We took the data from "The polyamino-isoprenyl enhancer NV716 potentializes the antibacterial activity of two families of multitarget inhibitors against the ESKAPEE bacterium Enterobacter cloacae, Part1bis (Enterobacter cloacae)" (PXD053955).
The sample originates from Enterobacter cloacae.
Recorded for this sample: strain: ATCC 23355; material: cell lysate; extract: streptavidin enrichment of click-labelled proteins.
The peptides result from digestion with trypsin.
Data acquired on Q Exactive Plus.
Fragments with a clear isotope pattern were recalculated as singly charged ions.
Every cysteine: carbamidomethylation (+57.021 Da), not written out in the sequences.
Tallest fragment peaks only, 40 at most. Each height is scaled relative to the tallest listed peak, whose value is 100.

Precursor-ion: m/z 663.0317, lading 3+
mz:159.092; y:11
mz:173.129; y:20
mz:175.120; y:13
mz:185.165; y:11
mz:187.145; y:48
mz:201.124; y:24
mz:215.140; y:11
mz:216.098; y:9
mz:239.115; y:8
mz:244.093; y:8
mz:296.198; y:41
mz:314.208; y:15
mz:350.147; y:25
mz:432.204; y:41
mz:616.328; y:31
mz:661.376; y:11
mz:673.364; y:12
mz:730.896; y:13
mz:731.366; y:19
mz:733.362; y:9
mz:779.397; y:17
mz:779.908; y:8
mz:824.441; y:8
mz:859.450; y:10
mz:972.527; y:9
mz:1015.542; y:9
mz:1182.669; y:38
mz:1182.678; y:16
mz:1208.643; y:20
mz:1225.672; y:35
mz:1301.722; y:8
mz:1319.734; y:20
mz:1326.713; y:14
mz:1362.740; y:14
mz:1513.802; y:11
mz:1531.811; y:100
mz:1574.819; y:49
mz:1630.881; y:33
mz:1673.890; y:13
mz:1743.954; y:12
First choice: unidentified